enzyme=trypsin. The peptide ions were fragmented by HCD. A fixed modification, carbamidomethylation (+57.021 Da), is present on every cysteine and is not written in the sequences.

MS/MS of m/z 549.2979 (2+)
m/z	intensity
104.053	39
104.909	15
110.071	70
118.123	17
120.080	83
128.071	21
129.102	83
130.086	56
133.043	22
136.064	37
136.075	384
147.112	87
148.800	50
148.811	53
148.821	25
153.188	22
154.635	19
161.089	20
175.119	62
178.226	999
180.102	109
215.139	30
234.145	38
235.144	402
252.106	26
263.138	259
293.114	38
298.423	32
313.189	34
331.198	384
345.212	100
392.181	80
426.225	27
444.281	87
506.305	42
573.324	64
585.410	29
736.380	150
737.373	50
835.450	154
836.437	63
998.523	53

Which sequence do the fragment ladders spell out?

Taking the precursor at m/z 549.2979 with its charge of 2+, we get a neutral mass of 1096.581 Da.

Stepping through the y ions from the C-terminus, beginning from water plus a proton (19.018):
y1 147.112: +128.094 = K
y2 234.145: +87.033 = S
y3 331.198: +97.053 = P
y4 444.281: +113.083 = L/I
y5 573.324: +129.043 = E
y6 736.380: +163.056 = Y
y7 835.450: +99.070 = V
y8 998.523: +163.073 = Y
MH+ minus the last y ion: 99.07 = V

Answer: the peptide is VYVYELPSK, with calculated mass 1096.580 Da. Caveat: nothing in these steps tells L from I.

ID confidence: 99%
Fragment ions:
mz,ion
147.11,y1
234.15,y2
331.20,y3
444.28,y4
573.32,y5
736.38,y6
835.45,y7
998.52,y8
263.14,b2
129.10,y1-H2O
130.09,y1-NH3
313.19,y3-H2O
235.14,a2
293.11,int(YE)
392.18,int(VYE)
136.08,Imm-Y